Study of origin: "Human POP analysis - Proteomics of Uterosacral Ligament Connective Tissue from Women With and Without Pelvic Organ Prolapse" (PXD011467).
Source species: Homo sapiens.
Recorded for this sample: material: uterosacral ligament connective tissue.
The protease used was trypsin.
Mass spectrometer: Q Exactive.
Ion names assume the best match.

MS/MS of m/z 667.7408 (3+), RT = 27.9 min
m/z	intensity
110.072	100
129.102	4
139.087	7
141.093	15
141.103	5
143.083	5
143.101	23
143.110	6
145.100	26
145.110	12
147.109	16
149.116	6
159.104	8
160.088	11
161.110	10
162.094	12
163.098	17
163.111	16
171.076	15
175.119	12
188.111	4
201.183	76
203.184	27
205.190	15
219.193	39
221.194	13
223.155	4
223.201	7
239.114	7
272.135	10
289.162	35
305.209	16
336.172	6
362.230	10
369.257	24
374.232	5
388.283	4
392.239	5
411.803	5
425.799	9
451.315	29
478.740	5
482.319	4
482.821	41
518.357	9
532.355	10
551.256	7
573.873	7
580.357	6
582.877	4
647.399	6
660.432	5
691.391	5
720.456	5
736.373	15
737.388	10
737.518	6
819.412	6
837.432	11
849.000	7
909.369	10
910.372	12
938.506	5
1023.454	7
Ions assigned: 451.32: y1 +K(itraq8); 580.36: y2 +E; 938.51: y5 +TEQ; 369.26: b1²⁺ +(itraq8)-K(itraq8); 425.80: b2²⁺ +L; 482.82: b3²⁺ +N; 532.36: b4²⁺ +V; 582.88: b5²⁺ +T; 647.40: b6²⁺ +E; 691.39: y3-NH3; 573.87: b5-H2O²⁺; 305.21: whole tag
Best candidate: (itraq8)-K(itraq8)LNVTEQEK(itraq8) (firm, 99%)
PTMs: an iTRAQ 8-plex tag on the N-terminus, an iTRAQ 8-plex tag on K1 and an iTRAQ 8-plex tag on K9
Elemental formula: C67[13C]21H153N22[15N]3O26
Theoretical neutral mass: 2000.2034 Da
Cleavages seen: 8 of 8
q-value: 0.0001
Taxon: Homo sapiens
Measured neutral mass: 2000.201 Da
Order not shown by the fragments: none